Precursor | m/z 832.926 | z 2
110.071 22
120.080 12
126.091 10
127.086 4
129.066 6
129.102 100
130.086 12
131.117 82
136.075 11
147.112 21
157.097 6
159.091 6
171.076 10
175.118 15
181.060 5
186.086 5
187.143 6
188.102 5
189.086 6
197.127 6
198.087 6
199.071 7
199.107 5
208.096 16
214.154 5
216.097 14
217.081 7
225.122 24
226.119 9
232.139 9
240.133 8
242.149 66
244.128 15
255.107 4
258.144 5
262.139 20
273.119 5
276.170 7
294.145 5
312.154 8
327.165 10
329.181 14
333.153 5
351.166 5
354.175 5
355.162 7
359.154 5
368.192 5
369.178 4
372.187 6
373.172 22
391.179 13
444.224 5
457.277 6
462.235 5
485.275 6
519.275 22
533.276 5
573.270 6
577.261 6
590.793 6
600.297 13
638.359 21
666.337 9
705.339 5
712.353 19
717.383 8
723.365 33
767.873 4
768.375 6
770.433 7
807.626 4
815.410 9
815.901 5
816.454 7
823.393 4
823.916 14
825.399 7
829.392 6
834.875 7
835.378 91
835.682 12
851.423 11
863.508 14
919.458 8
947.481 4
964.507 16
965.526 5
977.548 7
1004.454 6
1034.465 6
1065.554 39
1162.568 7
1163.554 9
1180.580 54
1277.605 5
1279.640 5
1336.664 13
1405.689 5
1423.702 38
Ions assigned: 147.112 is y1 +K | 262.139 is y2 +D | 391.179 is y3 +E | 519.275 is y4 +K | 666.337 is y5 +F | 723.365 is y6 +G | 851.423 is y7 +Q | 964.507 is y8 +L | 1065.554 is y9 +T | 533.276 is y9^2+ | 1180.580 is y10 +N[+0.9840] | 590.793 is y10^2+ | 1279.640 is y11 +V | 1336.664 is y12 +G | 1423.702 is y13 +S | 712.353 is y13^2+ | 242.149 is b2 +LQ | 329.181 is b3 +S | 600.297 is b6 +GVN[+0.9840] | 129.102 is y1-H2O | 130.086 is y1-NH3 | 244.128 is y2-H2O | 373.172 is y3-H2O | 947.481 is y8-NH3 | 1162.568 is y10-H2O | 1163.554 is y10-NH3 | 1405.689 is y13-H2O | 767.873 is y14-NH3^2+ | 225.122 is b2-NH3 | 312.154 is b3-NH3 | 368.192 is b4-H2O | 369.178 is b4-NH3 | 214.154 is a2 | 823.916 is parent-H2O^2+ | 157.097 is int GV | 186.086 is int QG | 188.102 is int QS-CO | 189.086 is int N[+0.9840]T-CO | 198.087 is int QS-H2O | 199.071 is int N[+0.9840]T-H2O | 216.097 is int QS | 217.081 is int N[+0.9840]T | 240.133 is int KE-H2O | 255.107 is int QSG-H2O | 258.144 is int KE | 273.119 is int QSG | 276.170 is int FK | 333.153 is int QGF | 359.154 is int SGVN[+0.9840] | 372.187 is int QSGV | 462.235 is int GFKE | 120.080 is immonium F | 768.375 is y14-NH3^2+ iso1
Candidate sequences:
- LQSGVN[+0.9840]TLQGFKEDK | 99%
Mods: deamidation on N6; Calculated monoisotopic mass: 1663.8417 Da; Matched intensity: 60%; Backbone bonds with an ion: 13 of 14; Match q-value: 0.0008; Precursor neutral mass: 1663.837 Da; Order not fixed by the main ion series: L1-Q2

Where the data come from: The sample originates from Homo sapiens. Cleaved with trypsin. Mass spectrometer: Q Exactive. Fragmentation method: HCD.